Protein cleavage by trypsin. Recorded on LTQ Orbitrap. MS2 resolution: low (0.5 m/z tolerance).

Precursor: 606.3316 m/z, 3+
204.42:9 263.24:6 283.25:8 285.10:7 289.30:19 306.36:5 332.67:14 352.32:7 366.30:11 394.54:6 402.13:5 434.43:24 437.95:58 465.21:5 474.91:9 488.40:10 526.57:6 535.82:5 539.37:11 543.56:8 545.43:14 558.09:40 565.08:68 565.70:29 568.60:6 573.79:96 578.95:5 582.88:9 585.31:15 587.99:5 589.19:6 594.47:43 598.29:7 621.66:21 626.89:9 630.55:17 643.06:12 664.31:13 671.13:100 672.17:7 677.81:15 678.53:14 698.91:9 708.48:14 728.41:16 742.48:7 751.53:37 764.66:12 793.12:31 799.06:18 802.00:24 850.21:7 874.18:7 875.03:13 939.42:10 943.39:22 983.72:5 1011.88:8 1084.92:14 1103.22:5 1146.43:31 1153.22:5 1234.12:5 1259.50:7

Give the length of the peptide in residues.
16 residues in total.

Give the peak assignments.
283.25 y4 2+; 332.67 y5 2+; 402.13 y3; 437.95 y7 2+; 488.40 y8 2+; 545.43 y9 2+; 558.09 b5; 565.08 y4; 573.79 y10 2+; 626.89 b12 2+; 630.55 y11 2+; 664.31 y5; 671.13 b6; 672.17 b6 13C; 677.81 y12-H2O 2+; 708.48 b13 2+; 728.41 b7; 742.48 y13-H2O 2+; 751.53 y13 2+; 764.66 b14 2+; 802.00 y14 2+; 943.39 b9; 1146.43 y10; 1259.50 y11

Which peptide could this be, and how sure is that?
DVTELIGNTPLVYLNR
ID confidence: 99%

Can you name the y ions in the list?
y3, y4, y5, y7, y8, y9, y10, y11, y13 and y14.

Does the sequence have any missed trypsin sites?
None were missed.

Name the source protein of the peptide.
Cysteine synthase (RCS1, Q9XEA6), residues 8 to 23 (not unique: other genes encoding it, 3).